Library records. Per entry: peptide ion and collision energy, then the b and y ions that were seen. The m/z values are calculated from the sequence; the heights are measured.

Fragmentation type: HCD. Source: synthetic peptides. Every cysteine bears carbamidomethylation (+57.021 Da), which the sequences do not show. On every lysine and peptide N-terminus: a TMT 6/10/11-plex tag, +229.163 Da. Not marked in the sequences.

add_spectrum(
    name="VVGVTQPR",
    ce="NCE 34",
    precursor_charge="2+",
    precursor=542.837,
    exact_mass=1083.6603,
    mzs=[175.119, 272.172, 329.239, 400.230, 428.307, 485.328, 501.278, 584.397, 600.346, 657.368, 685.445, 756.436, 813.503],
    intensities=[18, 24, 68, 3, 28, 21, 3, 49, 3, 47, 40, 100, 53],
    assignment=["y1", "y2", "b1", "y3", "b2", "b3", "y4", "b4", "y5", "y6", "b5", "y7", "b6"]
)

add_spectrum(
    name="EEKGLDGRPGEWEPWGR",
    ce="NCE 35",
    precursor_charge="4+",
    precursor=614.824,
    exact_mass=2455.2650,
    mzs=[175.119, 232.140, 258.140, 359.213, 423.260, 448.594, 451.771, 488.255, 508.313, 515.273, 542.967, 557.259, 565.827, 604.993, 644.315, 648.007, 657.013, 663.821, 680.358, 700.027, 742.385, 749.425, 761.392, 813.946, 830.394, 971.507, 1016.458, 1113.511],
    intensities=[41, 2, 5, 6, 6, 26, 5, 5, 6, 51, 17, 5, 100, 8, 9, 39, 7, 95, 15, 9, 11, 5, 23, 4, 19, 9, 6, 27],
    assignment=["y1", "y2", "y4^2", "b1", "b3^2", "b8^3", "b4^2", "b2", "b5^2", "y4", "b11^3", "y9^2", "b6^2", "b12^3", "y5", "b13^3", "y15^3", "y11^2", "b14^3", "y16^3", "b15^3", "b10^2", "b16^3", "b11^2", "y6", "b13^2", "y8", "y9"]
)

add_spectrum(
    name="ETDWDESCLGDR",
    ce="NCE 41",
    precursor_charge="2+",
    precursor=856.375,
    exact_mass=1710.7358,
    mzs=[175.119, 290.146, 347.167, 359.213, 460.260, 575.287, 620.282, 707.314, 761.367, 836.357, 876.394, 951.384, 1005.436, 1092.468, 1137.463, 1252.499, 1353.538],
    intensities=[100, 5, 12, 44, 27, 88, 7, 29, 14, 48, 56, 8, 16, 8, 27, 6, 5],
    assignment=["y1", "y2", "y3", "b1", "b2", "b3", "y5", "y6", "b4", "y7", "b5", "y8", "b6", "b7", "y9", "b8", "y11"]
)

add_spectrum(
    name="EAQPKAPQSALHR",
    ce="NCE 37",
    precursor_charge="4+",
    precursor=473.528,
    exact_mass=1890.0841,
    mzs=[156.593, 175.119, 312.178, 359.213, 404.725, 425.262, 496.299, 506.813, 542.332, 558.308, 583.331, 667.399, 711.390, 808.442, 879.480],
    intensities=[3, 44, 15, 26, 11, 18, 17, 100, 85, 66, 61, 11, 26, 46, 6],
    assignment=["y2^2", "y1", "y2", "b1", "y7^2", "y3", "y4", "b5^2", "b6^2", "b3", "y5", "y10^2", "y6", "y7", "y8"]
)

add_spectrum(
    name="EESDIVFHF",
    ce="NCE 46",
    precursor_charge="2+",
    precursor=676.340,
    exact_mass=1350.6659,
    mzs=[303.145, 359.213, 488.255, 575.287, 690.314, 803.398, 902.467],
    intensities=[7, 6, 7, 4, 100, 18, 4],
    assignment=["y2", "b1", "b2", "b3", "b4", "b5", "b6"]
)

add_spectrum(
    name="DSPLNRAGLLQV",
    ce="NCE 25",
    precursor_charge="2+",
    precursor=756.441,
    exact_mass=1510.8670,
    mzs=[246.145, 345.197, 359.229, 432.229, 456.759, 492.277, 520.788, 577.330, 600.372, 633.872, 642.366, 697.901, 870.516, 1080.652, 1167.684, 1266.737],
    intensities=[14, 82, 7, 32, 9, 5, 2, 10, 3, 29, 5, 100, 3, 14, 23, 5],
    assignment=["y2", "b1", "y3", "b2", "b6^2", "b7^2", "b8^2", "b9^2", "y6", "b10^2", "b4", "b11^2", "y8", "y10", "y11", "b10"]
)

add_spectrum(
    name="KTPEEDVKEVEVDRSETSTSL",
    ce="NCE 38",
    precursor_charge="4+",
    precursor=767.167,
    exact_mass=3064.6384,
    mzs=[132.102, 219.134, 294.218, 344.742, 457.789, 522.310, 538.994, 579.824, 582.008, 587.428, 615.031, 629.358, 658.045, 688.476, 691.068, 729.410, 781.444, 872.508, 880.437, 904.976, 916.162, 949.845, 954.510, 986.564, 995.464, 1076.545, 1093.612, 1094.532, 1158.641, 1189.592, 1223.575, 1322.643, 1451.686],
    intensities=[30, 50, 27, 37, 27, 13, 13, 100, 30, 20, 17, 17, 30, 10, 13, 43, 3, 10, 30, 7, 7, 7, 20, 7, 7, 7, 7, 10, 10, 7, 7, 7, 3],
    assignment=["y1", "y2", "b1^2", "b2^2", "b4^2", "b5^2", "b8^3", "b6^2", "b9^3", "b1", "b10^3", "b7^2", "b11^3", "b2", "b12^3", "b13^3", "b14^3", "b9^2", "y8", "y14^2", "b18^3", "b19^3", "y15^2", "b11^2", "y9", "y17^2", "b13^2", "y10", "b6", "y19^2", "y11", "y12", "y13"]
)

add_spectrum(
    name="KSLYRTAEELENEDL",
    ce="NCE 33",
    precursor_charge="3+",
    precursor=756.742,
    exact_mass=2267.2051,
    mzs=[132.102, 247.129, 294.218, 337.734, 376.171, 394.276, 475.807, 490.214, 553.858, 587.428, 604.382, 639.900, 704.422, 768.943, 825.485, 890.006, 947.028, 1011.549, 1069.062],
    intensities=[24, 32, 6, 3, 3, 4, 3, 3, 7, 4, 3, 4, 26, 86, 51, 100, 67, 25, 39],
    assignment=["y1", "y2", "b1^2", "b2^2", "y3", "b3^2", "b4^2", "y4", "b5^2", "b1", "b6^2", "b7^2", "b8^2", "b9^2", "b10^2", "b11^2", "b12^2", "b13^2", "b14^2"]
)

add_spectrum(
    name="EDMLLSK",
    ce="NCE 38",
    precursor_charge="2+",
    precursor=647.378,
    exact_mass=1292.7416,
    mzs=[359.213, 376.276, 463.308, 474.240, 576.392, 605.280, 689.476, 718.364, 820.516, 831.448, 918.480, 935.543],
    intensities=[32, 33, 55, 100, 39, 48, 20, 46, 25, 29, 7, 12],
    assignment=["b1", "y1", "y2", "b2", "y3", "b3", "y4", "b4", "y5", "b5", "b6", "y6"]
)

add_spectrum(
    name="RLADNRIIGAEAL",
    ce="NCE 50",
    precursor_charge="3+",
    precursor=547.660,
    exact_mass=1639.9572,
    mzs=[132.102, 193.639, 203.139, 250.181, 285.700, 343.213, 386.271, 400.235, 478.285, 478.780, 534.827, 570.393, 591.369, 619.880, 655.399, 685.419, 799.462],
    intensities=[100, 15, 19, 6, 6, 58, 20, 14, 39, 14, 7, 10, 9, 20, 8, 55, 16],
    assignment=["y1", "b1^2", "y2", "b2^2", "b3^2", "b4^2", "b1", "b5^2", "b6^2", "y9^2", "b7^2", "b3", "b8^2", "b9^2", "b10^2", "b4", "b5"]
)

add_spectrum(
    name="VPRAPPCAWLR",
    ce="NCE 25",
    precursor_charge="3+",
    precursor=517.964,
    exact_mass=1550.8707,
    mzs=[175.119, 291.700, 327.218, 329.239, 375.745, 424.271, 450.231, 474.282, 485.750, 504.287, 539.805, 545.319, 612.327, 632.845, 689.387, 705.350, 802.403, 899.456, 970.493],
    intensities=[69, 66, 47, 21, 5, 4, 56, 6, 3, 26, 35, 9, 40, 66, 100, 8, 35, 54, 21],
    assignment=["y1", "b3^2", "b4^2", "b1", "b5^2", "b6^2", "y7^2", "y3", "y8^2", "b7^2", "b8^2", "y4", "y10^2", "b9^2", "b10^2", "y5", "y6", "y7", "y8"]
)

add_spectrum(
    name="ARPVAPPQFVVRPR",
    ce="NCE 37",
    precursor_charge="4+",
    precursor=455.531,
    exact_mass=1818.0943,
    mzs=[175.119, 229.158, 264.174, 272.172, 301.207, 313.708, 327.218, 333.535, 362.737, 365.886, 387.243, 411.263, 422.587, 428.273, 451.272, 454.938, 457.308, 459.790, 499.798, 516.651, 523.819, 527.341, 548.325, 583.843, 597.353, 626.410, 633.378, 646.887, 681.904, 724.467, 773.478, 774.472, 901.537, 998.589, 1046.631, 1095.642],
    intensities=[18, 14, 3, 10, 4, 4, 6, 2, 100, 6, 3, 17, 1, 2, 7, 2, 2, 8, 35, 2, 40, 11, 40, 19, 16, 6, 5, 3, 12, 4, 7, 3, 3, 6, 1, 2],
    assignment=["y1", "b2^2", "y4^2", "y2", "b1", "y5^2", "b4^2", "y8^3", "b5^2", "y9^3", "y6^2", "b6^2", "y11^3", "y3", "y7^2", "y12^3", "b2", "b7^2", "y8^2", "b12^3", "b8^2", "y4", "y9^2", "y10^2", "b9^2", "y5", "y11^2", "b10^2", "y12^2", "b5", "y6", "b12^2", "y7", "y8", "b8", "y9"]
)

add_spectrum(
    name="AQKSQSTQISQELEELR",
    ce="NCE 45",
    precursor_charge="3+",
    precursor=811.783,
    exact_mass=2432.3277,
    mzs=[175.119, 288.203, 301.207, 393.766, 417.246, 429.266, 437.282, 501.311, 544.827, 546.288, 595.351, 659.372, 715.922, 759.438, 786.524, 788.415, 823.467, 873.556, 887.989, 916.473, 1001.614, 1003.505, 1088.646, 1116.589, 1244.648, 1317.753, 1345.696, 1432.728],
    intensities=[100, 84, 51, 15, 24, 34, 15, 24, 18, 7, 19, 45, 4, 3, 3, 6, 2, 2, 2, 4, 2, 13, 2, 6, 2, 1, 1, 1],
    assignment=["y1", "y2", "b1", "b3^2", "y3", "b2", "b4^2", "b5^2", "b6^2", "y4", "b7^2", "y5", "b9^2", "b10^2", "b3", "y6", "b11^2", "b4", "b12^2", "y7", "b5", "y8", "b6", "y9", "y10", "b8", "y11", "y12"]
)